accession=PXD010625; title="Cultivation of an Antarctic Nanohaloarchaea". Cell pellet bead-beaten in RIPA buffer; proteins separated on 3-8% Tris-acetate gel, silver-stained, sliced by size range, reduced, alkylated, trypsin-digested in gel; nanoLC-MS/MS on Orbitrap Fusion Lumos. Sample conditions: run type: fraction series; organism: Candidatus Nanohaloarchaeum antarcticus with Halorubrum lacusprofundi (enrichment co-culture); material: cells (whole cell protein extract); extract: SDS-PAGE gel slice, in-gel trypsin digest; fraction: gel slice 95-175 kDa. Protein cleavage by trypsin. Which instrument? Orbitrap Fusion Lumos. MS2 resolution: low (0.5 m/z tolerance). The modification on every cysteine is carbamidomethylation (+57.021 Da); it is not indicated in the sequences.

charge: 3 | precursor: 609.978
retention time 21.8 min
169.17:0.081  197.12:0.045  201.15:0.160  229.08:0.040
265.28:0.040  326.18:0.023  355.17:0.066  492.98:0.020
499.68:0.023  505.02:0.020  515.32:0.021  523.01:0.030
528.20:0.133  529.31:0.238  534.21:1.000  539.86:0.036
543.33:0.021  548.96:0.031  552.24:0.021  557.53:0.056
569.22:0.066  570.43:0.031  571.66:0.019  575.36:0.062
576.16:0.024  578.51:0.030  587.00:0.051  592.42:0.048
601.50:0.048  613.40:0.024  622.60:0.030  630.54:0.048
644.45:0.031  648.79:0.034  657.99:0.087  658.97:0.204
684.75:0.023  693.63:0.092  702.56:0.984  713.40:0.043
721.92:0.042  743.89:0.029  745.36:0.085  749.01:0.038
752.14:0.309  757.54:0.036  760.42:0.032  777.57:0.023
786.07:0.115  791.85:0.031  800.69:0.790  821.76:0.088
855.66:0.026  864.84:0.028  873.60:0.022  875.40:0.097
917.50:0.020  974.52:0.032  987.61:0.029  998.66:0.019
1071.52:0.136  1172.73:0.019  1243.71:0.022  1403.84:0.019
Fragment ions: {"a2": 201.15, "b2": 229.08, "y4²⁺": 265.28, "b3": 326.18, "y4": 529.31, "y15³⁺": 534.21, "b6": 569.22, "y10²⁺": 587.00, "y11²⁺": 630.54, "y5": 644.45, "y12²⁺": 658.97, "y13-H2O²⁺ or y13-NH3²⁺": 693.63, "y13²⁺": 702.56, "b8": 713.40, "y6": 745.36, "y14²⁺": 752.14, "y15²⁺": 800.69, "y7": 873.60, "y8": 987.61, "y10": 1172.73, "y13": 1403.84}
Top candidate: DLPVSGSGQNKTDPKER [confident]
Elemental formula: C75H126N24O29 | Share of listed intensity explained: 70% | Precursor neutral mass: 1826.912 Da | Order taken from the database: D1-L2, P14-R17